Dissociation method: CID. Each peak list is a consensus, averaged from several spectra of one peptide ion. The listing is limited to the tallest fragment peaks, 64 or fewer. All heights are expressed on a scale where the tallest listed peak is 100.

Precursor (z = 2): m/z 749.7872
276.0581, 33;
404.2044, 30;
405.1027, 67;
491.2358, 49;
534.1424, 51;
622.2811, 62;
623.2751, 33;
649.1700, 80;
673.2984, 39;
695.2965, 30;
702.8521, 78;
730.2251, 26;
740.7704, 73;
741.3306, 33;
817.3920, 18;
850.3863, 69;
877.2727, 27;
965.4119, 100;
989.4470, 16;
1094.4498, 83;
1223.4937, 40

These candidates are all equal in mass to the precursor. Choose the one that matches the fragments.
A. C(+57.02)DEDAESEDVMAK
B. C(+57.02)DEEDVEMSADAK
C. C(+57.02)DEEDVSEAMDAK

C(+57.02)DEEDVEMSADAK (B). Matches among the b and y ions: 4 for A, 12 for B and 8 for C.

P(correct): 0.99
What each peak is: {"404.2044": "y4", "491.2358": "y5", "622.2811": "y6", "850.3863": "y8", "965.4119": "y9", "1094.4498": "y10", "1223.4937": "y11", "276.0581": "b2", "405.1027": "b3", "534.1424": "b4", "649.1700": "b5", "877.2727": "b7", "730.2251": "b6-18", "740.7704": "prec-18^2+", "623.2751": "y6 isotope"}